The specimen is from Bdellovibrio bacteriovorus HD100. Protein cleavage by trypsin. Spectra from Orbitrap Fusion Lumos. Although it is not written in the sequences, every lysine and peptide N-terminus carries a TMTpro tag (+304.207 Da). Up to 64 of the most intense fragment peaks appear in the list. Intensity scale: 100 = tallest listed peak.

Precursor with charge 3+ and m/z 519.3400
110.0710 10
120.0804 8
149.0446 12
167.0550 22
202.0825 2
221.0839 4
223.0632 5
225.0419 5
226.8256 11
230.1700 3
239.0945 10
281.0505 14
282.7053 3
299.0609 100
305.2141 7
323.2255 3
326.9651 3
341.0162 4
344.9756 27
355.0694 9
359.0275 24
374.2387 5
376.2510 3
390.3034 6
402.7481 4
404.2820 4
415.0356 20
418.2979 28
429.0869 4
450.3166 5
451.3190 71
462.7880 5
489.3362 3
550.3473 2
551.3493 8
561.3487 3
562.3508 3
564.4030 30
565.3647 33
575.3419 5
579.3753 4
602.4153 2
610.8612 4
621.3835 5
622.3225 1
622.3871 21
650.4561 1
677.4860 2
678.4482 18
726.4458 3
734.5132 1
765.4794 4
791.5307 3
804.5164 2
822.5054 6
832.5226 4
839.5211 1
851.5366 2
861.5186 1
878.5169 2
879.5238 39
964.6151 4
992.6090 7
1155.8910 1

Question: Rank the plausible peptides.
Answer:
* IFLSGGLIK [0.99]

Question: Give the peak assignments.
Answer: 120.0804 [F immonium], 202.0825 [int. SGG], 282.7053 [y2^2], 305.2141 [cleaved tag], 390.3034 [a1], 418.2979 [b1], 451.3190 [y1], 561.3487 [y8-NH3^2], 564.4030 [y2], 565.3647 [b2], 650.4561 [a3], 677.4860 [y3], 678.4482 [b3], 734.5132 [y4], 765.4794 [b4], 791.5307 [y5], 822.5054 [b5], 861.5186 [b6-H2O], 879.5238 [b6], 964.6151 [a7], 992.6090 [b7]